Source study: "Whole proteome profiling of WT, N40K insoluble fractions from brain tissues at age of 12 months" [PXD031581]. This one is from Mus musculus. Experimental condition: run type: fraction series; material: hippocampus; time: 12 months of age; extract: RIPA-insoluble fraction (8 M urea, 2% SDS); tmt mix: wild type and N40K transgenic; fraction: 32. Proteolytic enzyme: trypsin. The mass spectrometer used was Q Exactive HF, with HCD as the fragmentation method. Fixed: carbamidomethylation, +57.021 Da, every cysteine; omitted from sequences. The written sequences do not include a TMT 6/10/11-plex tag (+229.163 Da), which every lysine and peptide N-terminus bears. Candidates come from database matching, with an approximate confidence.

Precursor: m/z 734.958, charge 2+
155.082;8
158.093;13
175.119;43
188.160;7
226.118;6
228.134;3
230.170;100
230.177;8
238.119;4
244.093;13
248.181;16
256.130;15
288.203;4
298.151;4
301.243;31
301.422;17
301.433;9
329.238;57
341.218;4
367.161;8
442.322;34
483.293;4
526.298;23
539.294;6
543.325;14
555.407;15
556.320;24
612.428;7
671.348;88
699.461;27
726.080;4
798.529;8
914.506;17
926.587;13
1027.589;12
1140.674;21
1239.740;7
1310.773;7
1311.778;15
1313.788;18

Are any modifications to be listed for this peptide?
The answer is no.

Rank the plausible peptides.
VLIGSVQPGTLR
Reliability: very strong, 99%
Close rivals: n/a

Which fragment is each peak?
- internal PG, 155.082
- y(1)-NH3, 158.093
- y(1), 175.119
- internal QP, 226.118
- internal VQ, 228.134
- cleaved tag, 230.170
- internal PGT-H2O, 238.119
- internal PGT, 256.130
- y(2), 288.203
- a(1), 301.243
- b(1), 329.238
- b(2), 442.322
- y(5)-NH3, 526.298
- y(5), 543.325
- b(3), 555.407
- b(4), 612.428
- b(5), 699.461
- b(6), 798.529
- y(9), 914.506
- b(7), 926.587
- y(10), 1027.589
- y(11), 1140.674

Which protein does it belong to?
Centrosome-associated protein 350 (Cep350, E9Q309), residues 2490 to 2501.

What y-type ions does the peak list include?
y1, y2, y5, y9, y10 and y11.

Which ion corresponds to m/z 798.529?
Peak m/z 798.529 -> b(6): the first 6 residues (VLIGSV), charge 1+.